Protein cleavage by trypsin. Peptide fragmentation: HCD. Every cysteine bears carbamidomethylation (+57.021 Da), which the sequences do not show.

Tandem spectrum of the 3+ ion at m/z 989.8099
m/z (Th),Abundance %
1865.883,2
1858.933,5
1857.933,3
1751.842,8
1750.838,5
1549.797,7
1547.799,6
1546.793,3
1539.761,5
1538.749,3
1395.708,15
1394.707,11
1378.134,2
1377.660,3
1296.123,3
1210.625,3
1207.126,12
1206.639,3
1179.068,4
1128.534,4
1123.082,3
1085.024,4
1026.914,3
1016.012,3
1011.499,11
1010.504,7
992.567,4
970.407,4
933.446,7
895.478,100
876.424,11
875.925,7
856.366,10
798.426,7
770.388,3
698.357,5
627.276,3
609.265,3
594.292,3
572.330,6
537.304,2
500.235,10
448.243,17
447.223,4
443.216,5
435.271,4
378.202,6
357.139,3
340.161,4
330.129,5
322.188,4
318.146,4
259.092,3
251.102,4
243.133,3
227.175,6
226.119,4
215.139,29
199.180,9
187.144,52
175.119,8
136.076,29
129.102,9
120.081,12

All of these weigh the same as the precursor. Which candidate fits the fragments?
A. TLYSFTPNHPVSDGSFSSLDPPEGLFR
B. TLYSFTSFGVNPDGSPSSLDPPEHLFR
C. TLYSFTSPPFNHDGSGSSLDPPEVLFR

Best fit: B
Compare the matched b and y ions: 7 for A, 15 for B and 5 for C.

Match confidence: 0.99
Assigned peaks:
* 120.08 = imm F
* 136.08 = imm Y
* 175.12 = y1
* 187.14 = a2
* 215.14 = b2
* 251.10 = int YS
* 322.19 = y2
* 357.14 = int PDGS
* 378.20 = b3
* 435.27 = y3
* 447.22 = b4-H2O
* 448.24 = y7²⁺
* 500.24 = int PSSLD
* 572.33 = y4
* 594.29 = b5-H2O
* 798.43 = y6
* 875.93 = y16²⁺
* 876.42 = y16²⁺+i
* 895.48 = y7
* 1010.50 = y8
* 1210.63 = y10
* 1394.71 = y12
* 1395.71 = y12+i
* 1538.75 = y14
* 1539.76 = y14+i
* 1750.84 = y16
* 1751.84 = y16+i